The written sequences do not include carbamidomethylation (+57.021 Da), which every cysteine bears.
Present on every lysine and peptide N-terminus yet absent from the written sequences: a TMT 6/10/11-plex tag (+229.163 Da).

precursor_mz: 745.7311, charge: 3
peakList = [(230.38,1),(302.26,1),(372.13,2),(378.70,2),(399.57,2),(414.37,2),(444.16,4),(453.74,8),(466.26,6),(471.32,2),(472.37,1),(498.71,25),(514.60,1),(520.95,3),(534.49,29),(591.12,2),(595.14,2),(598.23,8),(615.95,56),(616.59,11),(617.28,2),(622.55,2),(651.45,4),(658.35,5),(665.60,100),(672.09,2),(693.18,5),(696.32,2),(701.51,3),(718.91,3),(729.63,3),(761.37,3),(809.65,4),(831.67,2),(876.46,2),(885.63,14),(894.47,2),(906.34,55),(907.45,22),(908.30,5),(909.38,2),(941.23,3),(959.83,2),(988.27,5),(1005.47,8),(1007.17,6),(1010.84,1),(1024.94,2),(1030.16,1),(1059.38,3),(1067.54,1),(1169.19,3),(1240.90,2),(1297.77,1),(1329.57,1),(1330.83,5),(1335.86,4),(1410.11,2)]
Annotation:
m/z 453.74: y8++
m/z 466.26: y4
m/z 498.71: b8++
m/z 534.49: b9++
m/z 595.14: y5
m/z 615.95: b10++
m/z 658.35: b4
m/z 665.60: b11++
m/z 885.63: b15++
m/z 906.34: y8
m/z 907.45: y8 13C
m/z 1005.47: y9
m/z 1067.54: b9
Candidate peptides:
1. HAGYPALGAYVPITEFGSR (99%)
PTMs: only the fixed ones
Theoretical neutral mass: 2234.1687 Da
Precursor error: +1.2 ppm
Explained intensity: 71%
Cleavages seen: 7 of 18
Taxon: Mus musculus
Observed mass: 2234.171 Da
Residues whose order the peaks leave open: H1-Y4, P5-G8, P12-T14, F16-R19

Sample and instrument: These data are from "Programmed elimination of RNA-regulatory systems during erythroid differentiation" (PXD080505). The study's record names Homo sapiens and Mus musculus. Digested with trypsin. Ions fragmented via CID. Expect fragment mass errors of up to 0.5 m/z.